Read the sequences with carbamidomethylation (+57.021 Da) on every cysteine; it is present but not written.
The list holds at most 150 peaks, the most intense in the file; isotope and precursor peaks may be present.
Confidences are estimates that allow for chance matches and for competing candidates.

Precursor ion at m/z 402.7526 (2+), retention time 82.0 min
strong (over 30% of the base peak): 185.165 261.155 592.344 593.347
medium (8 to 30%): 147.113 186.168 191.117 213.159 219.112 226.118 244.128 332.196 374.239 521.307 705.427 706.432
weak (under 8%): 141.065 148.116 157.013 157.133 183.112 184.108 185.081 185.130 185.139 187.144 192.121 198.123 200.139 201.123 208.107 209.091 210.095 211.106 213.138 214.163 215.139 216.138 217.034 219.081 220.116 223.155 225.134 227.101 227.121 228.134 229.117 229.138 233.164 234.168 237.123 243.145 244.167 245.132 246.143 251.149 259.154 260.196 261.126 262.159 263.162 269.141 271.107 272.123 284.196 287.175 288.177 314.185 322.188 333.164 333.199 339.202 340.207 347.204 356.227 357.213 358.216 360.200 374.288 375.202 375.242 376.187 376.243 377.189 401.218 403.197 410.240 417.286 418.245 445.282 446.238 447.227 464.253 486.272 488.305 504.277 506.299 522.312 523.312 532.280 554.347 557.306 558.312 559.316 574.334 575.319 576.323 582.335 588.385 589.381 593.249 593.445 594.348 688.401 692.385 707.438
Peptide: VIAFLNK 99%
Modifications: none | Theoretical neutral mass: 803.4905 Da | Precursor mass error: +0.2 ppm | Matched intensity: 87% | Backbone bonds with an ion: 6 of 6 | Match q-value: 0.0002 | From protein: Trigger factor (tig, Q6MH01) | Residues: 414-420 | Taxon: Bdellovibrio bacteriovorus | Precursor neutral mass: 803.491 Da | Order taken from the database: none
Fragment assignments: 185.165 [a2], 592.344 [y5], 261.155 [y2], 593.347 [y5 M+1], 219.112 [internal-AF], 374.239 [y3], 213.159 [b2], 332.196 [internal-IAF], 521.307 [y4], 705.427 [y6], 191.117 [internal-AF-CO], 244.128 [y2-NH3], 186.168 [a2 M+1], 706.432 [y6 M+1], 147.113 [y1], 262.159 [y2 M+1], 522.312 [y4 M+1], 228.134 [internal-LN], 375.242 [y3 M+1], 594.348 [y5 M+2], 357.213 [y3-NH3], 243.145 [y2-H2O], 185.130 [internal-IA], 446.238 [internal-AFLN], 220.116 [internal-AF M+1], 333.199 [internal-IAF M+1], 214.163 [b2 M+1], 575.319 [y5-NH3], 157.133 [internal-IA-CO], 707.438 [y6 M+2], 284.196 [b3], 375.202 [internal-FLN], 200.139 [internal-LN-CO], 192.121 [internal-AF-CO M+1], 245.132 [y2-NH3 M+1], 576.323 [y5-NH3 M+1], 688.401 [y6-NH3], 523.312 [y4 M+2], 504.277 [y4-NH3], 445.282 [internal-IAFL], 376.243 [y3 M+2], 148.116 [y1 M+1], 356.227 [y3-H2O], 358.216 [y3-NH3 M+1], 263.162 [y2 M+2], 229.138 [internal-LN M+1]

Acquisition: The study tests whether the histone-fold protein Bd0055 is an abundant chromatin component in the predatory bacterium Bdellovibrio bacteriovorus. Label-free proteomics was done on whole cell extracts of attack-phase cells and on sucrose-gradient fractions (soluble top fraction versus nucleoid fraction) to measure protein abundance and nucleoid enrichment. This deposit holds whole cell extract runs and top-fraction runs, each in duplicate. Experimental condition: organism: Bdellovibrio bacteriovorus; material: cells; extract: whole cell extract; method: Q Exactive, HCD, 120 min gradient. Cleaved with trypsin. Peptide fragmentation: HCD.